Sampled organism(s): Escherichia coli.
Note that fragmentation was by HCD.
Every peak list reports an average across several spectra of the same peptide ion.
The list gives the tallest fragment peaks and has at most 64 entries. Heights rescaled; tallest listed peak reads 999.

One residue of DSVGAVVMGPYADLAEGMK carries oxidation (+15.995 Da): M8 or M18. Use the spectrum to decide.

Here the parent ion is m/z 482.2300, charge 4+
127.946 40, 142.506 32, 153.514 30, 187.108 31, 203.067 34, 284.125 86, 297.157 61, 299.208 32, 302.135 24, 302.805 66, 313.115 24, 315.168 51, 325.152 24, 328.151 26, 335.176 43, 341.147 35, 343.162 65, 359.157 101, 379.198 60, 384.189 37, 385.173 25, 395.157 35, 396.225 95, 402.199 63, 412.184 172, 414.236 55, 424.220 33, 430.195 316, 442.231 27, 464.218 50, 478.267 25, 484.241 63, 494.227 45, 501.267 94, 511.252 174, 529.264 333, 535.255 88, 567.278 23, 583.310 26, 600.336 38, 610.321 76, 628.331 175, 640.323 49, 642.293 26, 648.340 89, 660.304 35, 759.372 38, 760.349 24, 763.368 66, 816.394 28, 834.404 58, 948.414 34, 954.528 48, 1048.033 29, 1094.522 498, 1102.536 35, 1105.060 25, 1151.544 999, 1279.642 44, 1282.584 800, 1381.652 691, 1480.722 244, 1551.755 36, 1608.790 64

The signal assigned to y6 at 648.340, y10 at 1094.522 and y11 at 1151.544 is compatible with M8 and not with M18. It sits on M8: DSVGAVVM[Oxidation]GPYADLAEGMK.

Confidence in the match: 98%
Annotated peaks: 1151.544 y11, 1094.522 y10, 529.264 b6, 430.195 b5, 628.331 b7, 511.252 b6-H2O, 412.184 b5-H2O, 359.157 b4, 501.267 a6, 648.340 y6, 535.255 y5, 284.125 b3-H2O, 610.321 b7-H2O, 763.368 y7, 402.199 a5, 834.404 y8, 315.168 internal SVGA, 464.218 y4, 335.176 y3, 600.336 a7, 341.147 b4-H2O, 203.067 b2, 187.108 internal SV, 816.394 y8-H2O, 302.135 b3